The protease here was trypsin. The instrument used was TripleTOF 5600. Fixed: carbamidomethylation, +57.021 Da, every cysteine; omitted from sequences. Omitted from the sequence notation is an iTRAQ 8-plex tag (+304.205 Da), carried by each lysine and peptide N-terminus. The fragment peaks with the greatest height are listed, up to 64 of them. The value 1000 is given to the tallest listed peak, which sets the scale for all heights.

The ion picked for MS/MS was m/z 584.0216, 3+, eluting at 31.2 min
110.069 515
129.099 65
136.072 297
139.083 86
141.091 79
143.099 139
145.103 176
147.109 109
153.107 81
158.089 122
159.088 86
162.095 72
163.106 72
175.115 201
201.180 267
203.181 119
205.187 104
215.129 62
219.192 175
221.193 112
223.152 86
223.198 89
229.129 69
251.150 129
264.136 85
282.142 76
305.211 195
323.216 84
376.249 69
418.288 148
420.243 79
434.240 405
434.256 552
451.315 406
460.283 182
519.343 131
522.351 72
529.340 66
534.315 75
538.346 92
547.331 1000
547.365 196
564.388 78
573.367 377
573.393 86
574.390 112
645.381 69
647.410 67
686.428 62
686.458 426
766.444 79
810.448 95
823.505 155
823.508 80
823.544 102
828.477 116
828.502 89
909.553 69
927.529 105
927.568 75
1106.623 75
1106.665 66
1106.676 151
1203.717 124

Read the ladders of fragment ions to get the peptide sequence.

The 3+ precursor at m/z 584.0216 corresponds to a neutral mass of 1749.043 Da.

y series | from C-terminus | start H2O + H+ (19.018):
y1 175.115: +156.097 = R
y? 460.283: +285.168 = a gap (residues unknown)
y? 573.367: +113.084 = L/I
y? 686.458: +113.091 = L/I
y? 823.508: +137.050 = H
y? 1106.665: +283.157 = a gap (residues unknown)
y? 1203.717: +97.052 = P
The last y ion falls 546.33 short of MH+, which corresponds to a gap (could be E + L/I, after taking off the terminal +304.21, in either order)

In the b series, reading runs from the N-terminus and begins at a proton (1.007):
b1 434.256: +433.249 = E with the terminal +304.21
b2 547.331: +113.075 = L/I
b? 828.477: +281.146 = a gap (residues unknown)
b? 927.529: +99.052 = V

Between the cleavages of b 828.477 and y 1106.665, by the precursor mass: 184.08 = a gap (could be P + S, in either order)

These steps get as far as ELP(184.08 Da)VHLL(285.168 Da)R, leaving the gaps open. L = Leu or Ile.

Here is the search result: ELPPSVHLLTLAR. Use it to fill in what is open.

184.08: PS, 184.085 by calculation
285.168: TLA, 285.169 by calculation
Peptide mass: 1749.046 Da (calculated).

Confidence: firm, 99%
Marked peaks:
ion	m/z
H immonium	110.069
y1-NH3	158.089
y1	175.115
y2-NH3	229.129
PPS internal	282.142
intact tag	305.211
b1	434.256
y4	460.283
a2	519.343
b2	547.331
y5	573.367
y6	686.458
b5-H2O	810.448
y7	823.508
b5	828.477
b6	927.529
y10	1106.665
y11	1203.717